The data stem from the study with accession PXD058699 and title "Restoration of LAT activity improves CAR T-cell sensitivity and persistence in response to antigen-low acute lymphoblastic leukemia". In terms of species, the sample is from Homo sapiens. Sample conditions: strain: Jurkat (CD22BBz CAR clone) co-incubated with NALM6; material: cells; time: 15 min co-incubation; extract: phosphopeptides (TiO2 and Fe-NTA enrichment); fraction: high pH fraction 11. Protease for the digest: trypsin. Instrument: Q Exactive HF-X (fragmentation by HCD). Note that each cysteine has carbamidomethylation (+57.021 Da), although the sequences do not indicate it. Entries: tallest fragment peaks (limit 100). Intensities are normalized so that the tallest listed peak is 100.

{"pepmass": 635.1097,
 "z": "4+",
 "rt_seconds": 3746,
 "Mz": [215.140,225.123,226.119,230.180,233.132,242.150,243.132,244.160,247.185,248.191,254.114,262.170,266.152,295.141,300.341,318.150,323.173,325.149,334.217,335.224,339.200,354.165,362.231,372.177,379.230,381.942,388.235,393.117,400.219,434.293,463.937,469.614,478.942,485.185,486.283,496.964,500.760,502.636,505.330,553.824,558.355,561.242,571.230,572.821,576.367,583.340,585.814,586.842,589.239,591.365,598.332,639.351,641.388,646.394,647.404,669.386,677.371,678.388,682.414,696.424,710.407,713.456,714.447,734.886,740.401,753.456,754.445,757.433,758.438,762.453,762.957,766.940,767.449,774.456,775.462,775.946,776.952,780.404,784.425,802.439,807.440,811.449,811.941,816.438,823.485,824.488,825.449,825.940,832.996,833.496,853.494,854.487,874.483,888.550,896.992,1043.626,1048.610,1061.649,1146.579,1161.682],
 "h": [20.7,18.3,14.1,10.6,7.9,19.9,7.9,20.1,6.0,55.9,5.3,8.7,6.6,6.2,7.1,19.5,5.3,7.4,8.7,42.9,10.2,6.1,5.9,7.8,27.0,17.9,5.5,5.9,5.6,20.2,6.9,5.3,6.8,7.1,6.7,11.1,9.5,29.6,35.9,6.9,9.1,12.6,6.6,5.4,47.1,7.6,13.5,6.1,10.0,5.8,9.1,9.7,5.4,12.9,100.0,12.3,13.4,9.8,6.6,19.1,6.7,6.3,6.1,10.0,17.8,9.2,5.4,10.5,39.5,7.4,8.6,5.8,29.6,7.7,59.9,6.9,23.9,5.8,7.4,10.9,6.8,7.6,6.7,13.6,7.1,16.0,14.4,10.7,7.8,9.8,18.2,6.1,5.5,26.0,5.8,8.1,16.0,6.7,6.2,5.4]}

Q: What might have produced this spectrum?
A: {"ELEK[+4.0251]PIQSK[+4.0251]PQS[+79.9663]PVIQAAAVSPK[+4.0251]": "high, 90%", "ELEK[+4.0251]PIQS[+79.9663]K[+4.0251]PQSPVIQAAAVSPK[+4.0251]": "very low, 10%"}

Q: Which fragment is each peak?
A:
mz,ion
215.14,a(2)
225.12,b(2)-H2O
226.12,int PQ
230.18,y(2)-H2O
242.15,int IQ
243.13,b(2)
244.16,y(5)-H2O^2
248.19,y(2)
262.17,int EK[+4.0251]
335.22,y(3)
354.17,b(3)-H2O
372.18,b(3)
379.23,y(8)-H2O^2
388.24,y(8)^2
393.12,int PQS[+79.9663]
434.29,y(4)
486.28,b(4)-H2O
505.33,y(5)
558.36,y(6)-H2O
576.37,y(6)
583.34,b(5)-H2O
589.24,int PQS[+79.9663]PV
647.40,y(7)
678.39,b(12)-H3PO4^2
696.42,b(6)-H2O
758.44,y(8)-NH3
775.46,y(8)
816.44,b(14)-H2O^2
824.49,b(7)-H2O
825.45,b(14)^2
833.00,b(15)-H3PO4^2
833.50,b(15)-H3PO4^2 13C
888.55,y(9)
1061.65,b(9)

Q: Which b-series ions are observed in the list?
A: b2, b3, b9 and b14.

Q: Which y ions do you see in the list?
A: y2, y3, y4, y5, y6, y7, y8 and y9.

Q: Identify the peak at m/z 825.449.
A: Peak m/z 825.449 -> b(14)^2: the first 14 residues (ELEKPIQSKPQSPV), charge 2+.